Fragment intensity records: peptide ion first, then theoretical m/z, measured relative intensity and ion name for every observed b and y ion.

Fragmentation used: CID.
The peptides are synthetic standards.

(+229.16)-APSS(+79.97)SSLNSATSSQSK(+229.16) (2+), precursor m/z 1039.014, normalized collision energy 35
301.207 | 45 b1
376.276 | 72 y1
398.260 | 4 b2
463.308 | 37 y2
485.292 | 9 b3
512.777 | 10 y8++
569.799 | 12 y9++
591.366 | 20 y3
626.341 | 4 y10++
652.290 | 7 b4
669.857 | 12 y11++
678.398 | 51 y4
713.373 | 10 y12++
739.323 | 19 b5
765.430 | 66 y5
796.872 | 31 y13++
826.355 | 16 b6
840.388 | 100 y14++
866.478 | 86 y6
888.914 | 75 y15++
937.515 | 86 y7
939.439 | 92 b7
1024.547 | 57 y8
1053.482 | 15 b8
1138.590 | 53 y9
1140.514 | 26 b9
1211.551 | 10 b10
1251.674 | 20 y10
1312.598 | 4 b11
1338.706 | 38 y11
1399.630 | 5 b12
1425.738 | 79 y12
1486.662 | 1 b13
1592.737 | 5 y13
1614.721 | 13 b14
1679.769 | 44 y14
1701.753 | 19 b15
1776.821 | 49 y15

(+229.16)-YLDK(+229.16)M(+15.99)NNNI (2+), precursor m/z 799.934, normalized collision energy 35
393.234 | 8 b1
489.805 | 5 b4++
506.318 | 6 b2
563.323 | 4 b5++
620.344 | 10 b6++
621.345 | 100 b3
677.365 | 18 b7++
734.387 | 55 b8++
978.524 | 42 y6
1093.551 | 6 y7
1125.638 | 2 b5
1206.635 | 4 y8

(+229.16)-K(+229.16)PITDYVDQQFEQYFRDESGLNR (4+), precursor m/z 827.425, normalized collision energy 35
294.218 | 10 b1++
342.744 | 3 b2++
399.286 | 7 b3++
402.246 | 3 y3
449.810 | 6 b4++
459.267 | 3 y4
473.739 | 1 y8++
505.239 | 1 y12+++
507.323 | 100 b5++
546.299 | 18 y5
547.273 | 5 y9++
587.428 | 27 b1
588.855 | 34 b6++
596.948 | 1 y14+++
628.805 | 5 y10++
638.389 | 27 b7++
639.634 | 4 y15+++
675.342 | 27 y6
677.977 | 3 y16+++
684.481 | 14 b2
692.834 | 28 y11++
695.903 | 95 b8++
711.000 | 2 y17+++
757.355 | 9 y12++
759.932 | 20 b9++
765.354 | 3 y18+++
790.369 | 12 y7
797.565 | 6 b3
803.696 | 5 y19+++
830.889 | 3 y13++
839.777 | 5 b16+++
875.073 | 3 y21+++
878.120 | 43 b17+++
894.919 | 7 y14++
897.496 | 11 b11++
898.613 | 4 b4
907.424 | 3 y22+++
921.134 | 22 b18+++
946.470 | 2 y8
950.145 | 48 b19+++
958.948 | 75 y15++
962.017 | 11 b12++
969.152 | 10 b20+++
1006.846 | 3 b21+++
1013.640 | 10 b5
1016.461 | 41 y16++
1026.046 | 16 b13++
1044.861 | 17 b22+++
1065.996 | 19 y17++
1093.538 | 1 y9
1107.578 | 5 b14++
1147.527 | 77 y18++
1176.703 | 4 b6
1181.112 | 3 b15++
1205.041 | 11 y19++
1255.565 | 24 y20++
1256.602 | 6 y10
1259.163 | 1 b16++
1275.771 | 4 b7
1312.107 | 2 y21++
1360.633 | 40 y22++
1384.660 | 1 y11
1390.798 | 4 b8
1424.713 | 1 b19++
1453.224 | 4 b20++
1518.857 | 1 b9

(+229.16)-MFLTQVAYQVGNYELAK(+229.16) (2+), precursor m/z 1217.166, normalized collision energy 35
361.211 | 6 b1
376.276 | 10 y1
447.313 | 8 y2
508.279 | 23 b2
560.397 | 18 y3
561.821 | 3 y8++
621.363 | 28 b3
689.440 | 12 y4
722.411 | 24 b4
850.469 | 69 b5
852.503 | 17 y5
906.988 | 2 y14++
949.538 | 84 b6
966.546 | 14 y6
1020.575 | 80 b7
1023.567 | 100 y7
1122.636 | 50 y8
1183.638 | 34 b8
1250.694 | 36 y9
1311.697 | 49 b9
1410.765 | 45 b10
1413.758 | 58 y10
1467.787 | 14 b11
1484.795 | 83 y11
1581.830 | 6 b12
1583.863 | 30 y12
1711.922 | 13 y13
1744.893 | 6 b13
1812.969 | 16 y14
1873.936 | 8 b14
1926.053 | 6 y15
1987.020 | 6 b15

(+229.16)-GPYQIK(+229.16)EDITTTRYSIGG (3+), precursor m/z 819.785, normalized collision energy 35
287.192 | 3 b1
547.308 | 3 b3
573.358 | 24 b6++
637.879 | 18 b7++
652.341 | 2 y6
656.823 | 1 y12++
675.366 | 11 b4
695.393 | 100 b8++
751.935 | 18 b9++
753.389 | 8 y7
788.450 | 49 b5
802.458 | 11 b10++
835.452 | 7 y13++
852.982 | 4 b11++
854.437 | 5 y8
891.994 | 4 y14++
903.506 | 5 b12++
955.484 | 14 y9
956.023 | 6 y15++
981.557 | 2 b13++
1037.555 | 1 y16++
1063.088 | 2 b14++
1068.568 | 55 y10
1086.081 | 17 y17++
1106.604 | 3 b15++
1145.708 | 2 b6
1183.595 | 9 y11
1312.638 | 5 y12

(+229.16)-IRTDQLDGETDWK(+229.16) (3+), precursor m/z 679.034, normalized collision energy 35
343.254 | 2 b1
358.219 | 32 b4++
376.276 | 18 y1
422.248 | 5 b5++
478.790 | 6 b6++
482.750 | 1 y6++
536.303 | 100 b7++
562.355 | 48 y2
564.814 | 5 b8++
596.806 | 1 y8++
600.403 | 1 b3
629.335 | 23 b9++
660.835 | 8 y9++
715.430 | 6 b4
737.373 | 60 b11++
778.430 | 13 y4
830.412 | 5 b12++
843.489 | 2 b5
907.472 | 2 y5
956.573 | 1 b6
964.494 | 26 y6
1071.600 | 3 b7
1079.521 | 3 y7
1128.621 | 2 b8
1257.664 | 3 b9
1320.663 | 4 y9

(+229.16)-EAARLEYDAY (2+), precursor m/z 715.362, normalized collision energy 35
359.213 | 2 b1
430.250 | 1 b2
450.261 | 6 b6++
531.793 | 2 b7++
589.306 | 100 b8++
624.825 | 21 b9++
1071.510 | 4 y9

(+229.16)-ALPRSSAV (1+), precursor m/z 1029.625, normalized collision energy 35
301.207 | 22 b1
414.291 | 100 b2
511.344 | 3 b3
519.289 | 3 y5
616.341 | 78 y6
667.445 | 55 b4
729.425 | 23 y7
754.477 | 19 b5
841.509 | 24 b6
912.546 | 73 b7

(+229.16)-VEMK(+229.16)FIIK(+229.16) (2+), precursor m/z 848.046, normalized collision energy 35
329.239 | 19 b1
375.260 | 8 y4++
376.276 | 94 y1
458.281 | 37 b2
473.793 | 12 b4++
489.360 | 65 y2
547.328 | 28 b5++
553.889 | 9 y5++
589.322 | 51 b3
602.444 | 34 y3
603.870 | 71 b6++
619.409 | 100 y6++
660.412 | 53 b7++
683.930 | 73 y7++
749.512 | 68 y4
946.580 | 56 b4
1093.648 | 59 b5
1106.770 | 29 y5
1206.732 | 84 b6
1237.811 | 37 y6
1319.816 | 88 b7
1366.853 | 45 y7